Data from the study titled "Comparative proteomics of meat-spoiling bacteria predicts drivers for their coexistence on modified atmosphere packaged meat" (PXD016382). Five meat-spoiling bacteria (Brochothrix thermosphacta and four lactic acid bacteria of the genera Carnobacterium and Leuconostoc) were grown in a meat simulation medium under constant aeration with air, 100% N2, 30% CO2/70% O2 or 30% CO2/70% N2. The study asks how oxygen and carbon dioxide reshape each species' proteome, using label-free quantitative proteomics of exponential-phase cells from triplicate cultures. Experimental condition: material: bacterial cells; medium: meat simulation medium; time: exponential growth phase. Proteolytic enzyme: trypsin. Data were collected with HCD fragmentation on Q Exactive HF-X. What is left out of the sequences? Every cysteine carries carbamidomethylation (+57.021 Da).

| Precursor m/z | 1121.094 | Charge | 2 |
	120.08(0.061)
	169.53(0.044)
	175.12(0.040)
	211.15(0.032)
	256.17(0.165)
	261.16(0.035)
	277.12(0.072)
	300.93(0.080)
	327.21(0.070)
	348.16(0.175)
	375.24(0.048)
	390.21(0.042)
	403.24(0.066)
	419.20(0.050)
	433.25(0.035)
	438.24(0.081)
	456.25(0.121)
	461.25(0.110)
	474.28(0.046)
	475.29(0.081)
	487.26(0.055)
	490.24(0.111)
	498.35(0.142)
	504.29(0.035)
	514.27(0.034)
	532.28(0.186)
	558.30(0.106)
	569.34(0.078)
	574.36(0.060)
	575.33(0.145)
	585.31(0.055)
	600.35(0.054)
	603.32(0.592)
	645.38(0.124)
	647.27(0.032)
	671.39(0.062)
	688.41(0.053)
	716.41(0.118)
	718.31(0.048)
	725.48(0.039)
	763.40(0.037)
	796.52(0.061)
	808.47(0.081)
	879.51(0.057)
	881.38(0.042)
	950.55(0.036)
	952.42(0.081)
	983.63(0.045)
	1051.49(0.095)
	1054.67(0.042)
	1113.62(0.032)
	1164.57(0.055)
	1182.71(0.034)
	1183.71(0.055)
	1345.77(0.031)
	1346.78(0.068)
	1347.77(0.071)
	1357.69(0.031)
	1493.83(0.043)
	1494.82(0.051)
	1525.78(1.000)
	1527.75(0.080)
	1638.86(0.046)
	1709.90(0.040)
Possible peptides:
1. AALFEAIPADEYAAYAVLQSK (confidence 0.99)
Mods: none | Molecular formula: C104H157N23O32 | Share of listed intensity explained: 61% | Backbone bonds with an ion: 12 of 20 | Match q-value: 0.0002 | Precursor neutral mass: 2240.173 Da | Residues whose order the peaks leave open: A1-L3, P8-A9, D10-E11, Y15-A16, L18-K21
Annotated peaks:
- 120.08: immonium F
- 211.15: int(IP)
- 256.17: b_3
- 261.16: int(LF)
- 277.12: int(FE)
- 348.16: int(FEA)
- 375.24: a_4
- 390.21: int(LFE)
- 403.24: b_4
- 461.25: int(ALFE)
- 475.29: y_4
- 504.29: a_5
- 514.27: b_5-H2O
- 532.28: b_5
- 574.36: y_5
- 575.33: a_6
- 585.31: b_6-H2O
- 603.32: b_6
- 688.41: a_7
- 716.41: b_7
- 763.40: y_14^2
- 808.47: y_7
- 879.51: y_8
- 950.55: y_9
- 1113.62: y_10
- 1357.69: y_12
- 1525.78: y_14
- 1638.86: y_15
- 1709.90: y_16
Likely also present: ENNCDLFYEASVAGGIPILR (2+), giving y_1 175.12, y_4 498.35, y_7 725.48, y_8 796.52, y_12 1182.71, y_13 1345.77